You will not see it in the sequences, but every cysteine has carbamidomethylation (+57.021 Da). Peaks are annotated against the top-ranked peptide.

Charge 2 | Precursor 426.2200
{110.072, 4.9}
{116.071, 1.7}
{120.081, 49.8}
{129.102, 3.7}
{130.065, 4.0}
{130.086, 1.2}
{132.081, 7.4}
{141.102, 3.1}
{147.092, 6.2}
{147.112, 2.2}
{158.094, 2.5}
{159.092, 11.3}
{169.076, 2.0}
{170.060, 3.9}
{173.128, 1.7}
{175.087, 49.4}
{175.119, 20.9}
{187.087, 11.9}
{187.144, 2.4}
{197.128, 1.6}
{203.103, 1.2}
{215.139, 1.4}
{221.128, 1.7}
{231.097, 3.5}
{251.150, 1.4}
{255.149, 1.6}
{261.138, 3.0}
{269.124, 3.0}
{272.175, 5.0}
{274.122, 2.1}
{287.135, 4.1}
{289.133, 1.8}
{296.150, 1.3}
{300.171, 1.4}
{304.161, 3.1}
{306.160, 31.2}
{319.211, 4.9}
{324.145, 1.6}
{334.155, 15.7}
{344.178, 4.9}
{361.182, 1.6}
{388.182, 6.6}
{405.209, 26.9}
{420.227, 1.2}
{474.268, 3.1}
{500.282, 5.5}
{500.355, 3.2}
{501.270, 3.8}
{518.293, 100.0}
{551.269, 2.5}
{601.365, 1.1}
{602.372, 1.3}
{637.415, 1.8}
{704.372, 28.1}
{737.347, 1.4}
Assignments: 120.081 F immonium, 158.094 y1-NH3, 159.092 W immonium, 175.119 y1, 187.144 IT-CO internal, 197.128 IT-H2O internal, 203.103 TE-CO internal, 215.139 IT internal, 231.097 TE internal, 272.175 WI-CO internal, 287.135 y2-NH3, 300.171 WI internal, 304.161 y2, 306.160 a2, 334.155 b2, 344.178 y5-NH3^2, 388.182 y3-NH3, 405.209 y3, 500.282 y4-H2O, 501.270 y4-NH3, 518.293 y4, 704.372 y5
Top hit: FWITER
Match confidence: good
Modified residues: none
Calculated monoisotopic mass: 850.4337 Da
Error: -9.7 ppm
Bond coverage: 5 of 5
Protein match: Sideroflexin-4 (SFXN4, Q6P4A7)
Position in protein: 31-36
Protein's organism: Homo sapiens

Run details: The sample derives from Homo sapiens. Cleavage enzyme: trypsin. MS/MS fragmentation: HCD.